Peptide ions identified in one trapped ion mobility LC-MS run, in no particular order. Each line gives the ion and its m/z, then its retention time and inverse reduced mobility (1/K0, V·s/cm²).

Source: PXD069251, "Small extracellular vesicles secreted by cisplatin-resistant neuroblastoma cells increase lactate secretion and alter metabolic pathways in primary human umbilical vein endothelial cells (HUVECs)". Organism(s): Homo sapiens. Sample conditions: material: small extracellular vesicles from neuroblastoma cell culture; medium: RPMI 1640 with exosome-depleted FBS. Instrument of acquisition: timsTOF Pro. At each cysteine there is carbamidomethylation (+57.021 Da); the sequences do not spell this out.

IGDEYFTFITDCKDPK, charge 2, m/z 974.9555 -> 1/K0 1.199, RT 38.4 min
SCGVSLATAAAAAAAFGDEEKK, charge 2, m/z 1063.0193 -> 1/K0 1.348, RT 39.9 min
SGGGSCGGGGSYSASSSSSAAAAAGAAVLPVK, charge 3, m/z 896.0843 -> 1/K0 1.144, RT 31.5 min
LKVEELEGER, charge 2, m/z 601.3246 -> 1/K0 0.907, RT 18.3 min
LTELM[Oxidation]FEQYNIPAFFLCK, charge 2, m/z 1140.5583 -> 1/K0 1.234, RT 57.2 min
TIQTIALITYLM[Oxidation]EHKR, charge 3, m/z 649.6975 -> 1/K0 0.921, RT 39.3 min
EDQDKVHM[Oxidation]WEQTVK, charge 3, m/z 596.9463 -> 1/K0 0.823, RT 16.9 min
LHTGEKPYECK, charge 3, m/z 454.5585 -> 1/K0 0.798, RT 7.9 min
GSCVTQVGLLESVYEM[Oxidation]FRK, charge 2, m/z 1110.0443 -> 1/K0 1.306, RT 48.2 min
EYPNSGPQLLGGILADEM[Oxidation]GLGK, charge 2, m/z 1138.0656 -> 1/K0 1.238, RT 49.5 min
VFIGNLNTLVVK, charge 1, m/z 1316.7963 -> 1/K0 1.107, RT 42.0 min
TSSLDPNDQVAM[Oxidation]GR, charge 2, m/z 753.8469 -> 1/K0 0.992, RT 16.4 min
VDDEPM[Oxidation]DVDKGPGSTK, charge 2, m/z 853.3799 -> 1/K0 1.038, RT 11.6 min
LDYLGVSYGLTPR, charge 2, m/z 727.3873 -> 1/K0 1.044, RT 40.2 min
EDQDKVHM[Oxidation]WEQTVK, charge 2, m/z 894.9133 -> 1/K0 1.089, RT 17.0 min
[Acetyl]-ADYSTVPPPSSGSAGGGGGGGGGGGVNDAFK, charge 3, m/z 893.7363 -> 1/K0 1.200, RT 32.2 min
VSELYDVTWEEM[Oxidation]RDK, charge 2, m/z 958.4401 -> 1/K0 1.184, RT 29.3 min
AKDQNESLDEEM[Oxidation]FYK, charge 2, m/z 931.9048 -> 1/K0 1.095, RT 20.8 min
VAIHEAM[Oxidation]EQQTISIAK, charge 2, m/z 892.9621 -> 1/K0 1.113, RT 20.6 min
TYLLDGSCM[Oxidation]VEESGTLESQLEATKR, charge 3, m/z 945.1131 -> 1/K0 1.132, RT 36.4 min
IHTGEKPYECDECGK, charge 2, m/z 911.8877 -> 1/K0 1.067, RT 9.7 min
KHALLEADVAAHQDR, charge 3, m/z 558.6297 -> 1/K0 0.857, RT 12.0 min
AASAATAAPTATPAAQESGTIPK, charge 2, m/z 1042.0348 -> 1/K0 1.189, RT 21.5 min
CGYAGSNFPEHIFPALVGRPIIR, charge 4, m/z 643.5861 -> 1/K0 0.924, RT 43.5 min
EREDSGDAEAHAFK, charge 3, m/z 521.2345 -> 1/K0 0.824, RT 9.9 min
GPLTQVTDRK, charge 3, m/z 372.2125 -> 1/K0 0.695, RT 12.7 min
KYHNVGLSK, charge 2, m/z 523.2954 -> 1/K0 0.861, RT 9.0 min